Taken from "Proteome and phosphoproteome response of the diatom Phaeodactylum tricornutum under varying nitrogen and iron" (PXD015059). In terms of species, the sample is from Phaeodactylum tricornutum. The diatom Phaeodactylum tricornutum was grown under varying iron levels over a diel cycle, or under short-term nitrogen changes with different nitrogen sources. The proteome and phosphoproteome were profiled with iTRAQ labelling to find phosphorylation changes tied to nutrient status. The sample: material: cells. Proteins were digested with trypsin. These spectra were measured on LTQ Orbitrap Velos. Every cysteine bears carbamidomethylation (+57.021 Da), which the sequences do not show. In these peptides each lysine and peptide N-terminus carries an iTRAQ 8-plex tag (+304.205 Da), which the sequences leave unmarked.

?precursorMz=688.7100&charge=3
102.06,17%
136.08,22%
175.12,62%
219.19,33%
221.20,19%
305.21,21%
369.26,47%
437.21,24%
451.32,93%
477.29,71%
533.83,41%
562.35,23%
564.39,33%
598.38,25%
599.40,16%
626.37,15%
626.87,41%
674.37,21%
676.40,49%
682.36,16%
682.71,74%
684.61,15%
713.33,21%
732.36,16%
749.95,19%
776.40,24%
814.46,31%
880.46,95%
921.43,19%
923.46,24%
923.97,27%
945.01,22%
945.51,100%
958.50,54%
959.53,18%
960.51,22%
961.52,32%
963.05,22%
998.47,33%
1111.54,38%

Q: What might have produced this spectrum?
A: KSQ(+0.98)LGEVFEFDR - 0.95

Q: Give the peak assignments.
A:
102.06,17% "immonium E"
136.08,22% "?"
175.12,62% "y1"
219.19,33% "?"
221.20,19% "?"
305.21,21% "tag ion"
369.26,47% "b1++"
437.21,24% "y3"
451.32,93% "?"
477.29,71% "b3++"
533.83,41% "b4++"
562.35,23% "b5++"
564.39,33% "?"
598.38,25% "?"
599.40,16% "?"
626.37,15% "?"
626.87,41% "b6++"
674.37,21% "?"
676.40,49% "b7++"
682.36,16% "?"
682.71,74% "parent-H2O+++"
684.61,15% "?"
713.33,21% "y5"
732.36,16% "?"
749.95,19% "b8++"
776.40,24% "?"
814.46,31% "b9++"
880.46,95% "?"
921.43,19% "?"
923.46,24% "?"
923.97,27% "?"
945.01,22% "?"
945.51,100% "b11++"
958.50,54% "?"
959.53,18% "?"
960.51,22% "?"
961.52,32% "?"
963.05,22% "?"
998.47,33% "y8"
1111.54,38% "y9"

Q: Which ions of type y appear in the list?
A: y1, y3, y5, y8 and y9.

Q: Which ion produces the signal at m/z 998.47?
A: At m/z 998.47: y8, corresponding to the last 8 residues (GEVFEFDR), charge 1+.